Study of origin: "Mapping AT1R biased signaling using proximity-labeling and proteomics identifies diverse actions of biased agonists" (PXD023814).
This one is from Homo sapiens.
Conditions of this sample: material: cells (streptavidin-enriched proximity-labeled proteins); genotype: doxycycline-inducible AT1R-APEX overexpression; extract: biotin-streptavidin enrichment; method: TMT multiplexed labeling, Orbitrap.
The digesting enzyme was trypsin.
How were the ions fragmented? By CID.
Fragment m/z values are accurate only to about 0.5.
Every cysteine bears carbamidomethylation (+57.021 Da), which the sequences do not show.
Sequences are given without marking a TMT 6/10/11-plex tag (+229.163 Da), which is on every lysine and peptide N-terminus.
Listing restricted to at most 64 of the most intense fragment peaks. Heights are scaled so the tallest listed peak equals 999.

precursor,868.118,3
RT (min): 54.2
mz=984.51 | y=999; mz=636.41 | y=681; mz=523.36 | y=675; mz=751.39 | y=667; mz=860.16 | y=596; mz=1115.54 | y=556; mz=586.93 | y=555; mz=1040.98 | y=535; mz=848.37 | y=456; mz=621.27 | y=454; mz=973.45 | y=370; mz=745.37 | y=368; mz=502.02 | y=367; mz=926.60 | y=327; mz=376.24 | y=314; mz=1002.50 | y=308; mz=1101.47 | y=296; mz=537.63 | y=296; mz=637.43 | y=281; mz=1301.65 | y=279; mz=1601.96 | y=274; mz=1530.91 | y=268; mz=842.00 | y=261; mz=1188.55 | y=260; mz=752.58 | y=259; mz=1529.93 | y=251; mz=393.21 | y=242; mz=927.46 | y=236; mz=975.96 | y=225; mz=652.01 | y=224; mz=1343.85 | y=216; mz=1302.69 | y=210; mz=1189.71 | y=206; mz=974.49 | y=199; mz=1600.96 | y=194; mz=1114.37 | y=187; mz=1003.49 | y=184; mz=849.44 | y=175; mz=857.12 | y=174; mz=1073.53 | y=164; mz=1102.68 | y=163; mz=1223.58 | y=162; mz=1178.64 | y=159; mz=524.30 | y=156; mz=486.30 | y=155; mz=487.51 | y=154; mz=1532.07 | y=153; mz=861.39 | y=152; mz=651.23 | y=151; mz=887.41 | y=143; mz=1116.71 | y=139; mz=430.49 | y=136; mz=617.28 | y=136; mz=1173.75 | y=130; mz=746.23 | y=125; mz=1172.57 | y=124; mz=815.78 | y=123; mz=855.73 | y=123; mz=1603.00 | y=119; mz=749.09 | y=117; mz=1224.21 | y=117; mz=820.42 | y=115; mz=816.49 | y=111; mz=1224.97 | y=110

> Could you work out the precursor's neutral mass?
2601.332 Da, which is the difference m/z − 1.00728 multiplied by 3.

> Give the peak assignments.
- 376.24: y1
- 523.36: y2
- 636.41: y3
- 751.39: y4
- 1002.50: y6
- 1073.53: y7
- 1188.55: y8
- 815.78: y12²⁺
- 749.09: y17³⁺
- 486.30: b2
- 617.28: b3
- 745.37: b4
- 973.45: b6
- 1101.47: b7
- 1172.57: b8
- 586.93: b8²⁺
- 926.60: b14²⁺
- 1040.98: b16²⁺
- 651.23: b9²⁺ or y9²⁺
- 1301.65: y9 or b9
- 524.30: y2 M+1
- 637.43: y3 M+1
- 746.23: b4 M+1
- 752.58: y4 M+1
- 974.49: b6 M+1
- 1003.49: y6 M+1
- 1189.71: y8 M+1

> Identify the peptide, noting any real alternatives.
{"QQMQDIQAEIDAHNDIFK": "high, 99%"}

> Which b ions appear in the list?
b2, b3, b4, b6, b7, b8, b14 and b16.

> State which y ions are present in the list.
y1, y2, y3, y4, y6, y7, y8, y12 and y17.

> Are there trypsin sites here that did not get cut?
No missed sites.